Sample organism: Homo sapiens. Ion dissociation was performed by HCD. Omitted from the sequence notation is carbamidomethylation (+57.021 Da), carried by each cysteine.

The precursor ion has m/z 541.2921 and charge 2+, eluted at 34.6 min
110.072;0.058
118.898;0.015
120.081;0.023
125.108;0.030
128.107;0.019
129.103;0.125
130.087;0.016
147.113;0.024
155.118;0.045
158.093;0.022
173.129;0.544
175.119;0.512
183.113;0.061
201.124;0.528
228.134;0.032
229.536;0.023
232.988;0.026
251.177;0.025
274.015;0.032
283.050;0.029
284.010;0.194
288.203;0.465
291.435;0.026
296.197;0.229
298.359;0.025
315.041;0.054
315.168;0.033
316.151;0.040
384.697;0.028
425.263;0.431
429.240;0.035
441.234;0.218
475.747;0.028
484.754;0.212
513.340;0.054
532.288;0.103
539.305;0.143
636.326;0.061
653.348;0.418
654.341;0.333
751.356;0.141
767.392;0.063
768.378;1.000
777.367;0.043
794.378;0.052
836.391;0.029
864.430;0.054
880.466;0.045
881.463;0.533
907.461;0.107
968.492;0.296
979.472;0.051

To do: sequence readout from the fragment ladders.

Converting the precursor at m/z 541.2921 (2+) to neutral mass gives 1080.570 Da.

y ladder (C-terminus first), start = water + proton (19.018):
y1 175.119: +156.101 = R
y2 288.203: +113.084 = L/I
y3 425.263: +137.060 = H
y4 539.305: +114.042 = N
y5 653.348: +114.043 = N
y6 768.378: +115.030 = possibly D
y7 881.463: +113.085 = L/I
y8 968.492: +87.029 = S
MH+ - last y ion: 113.08 = L/I

In the b series, reading runs from the N-terminus and begins at a proton (1.007):
b2 201.124: +200.117 = perhaps L/I + S, or T + V (order unknown)
b4 429.240: +228.116 = perhaps D + L/I, or E + V (order unknown)
b? 794.378: +365.138 = an unassigned stretch
b? 907.461: +113.083 = L/I
Step from the last b ion to MH+ less water: 156.11 = R

Partial sequence: LSL<gap 115.030>NNHLR. L = Leu or Ile.

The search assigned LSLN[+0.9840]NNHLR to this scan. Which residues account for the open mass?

The gap of 115.030 is N[+0.9840], calculated 115.027.
The peptide's calculated mass is 1080.568 Da.

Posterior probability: 95%
Annotation: 175.119 = y1, 288.203 = y2, 425.263 = y3, 539.305 = y4, 653.348 = y5, 768.378 = y6, 384.697 = y6 2+, 881.463 = y7, 441.234 = y7 2+, 968.492 = y8, 484.754 = y8 2+, 201.124 = b2, 429.240 = b4, 794.378 = b7, 907.461 = b8, 158.093 = y1-NH3, 636.326 = y5-NH3, 751.356 = y6-NH3, 864.430 = y7-NH3, 475.747 = y8-H2O 2+, 183.113 = b2-H2O, 296.197 = b3-H2O, 173.129 = a2, 532.288 = precursor-H2O 2+, 316.151 = int. SLN[+0.9840], 110.072 = imm. H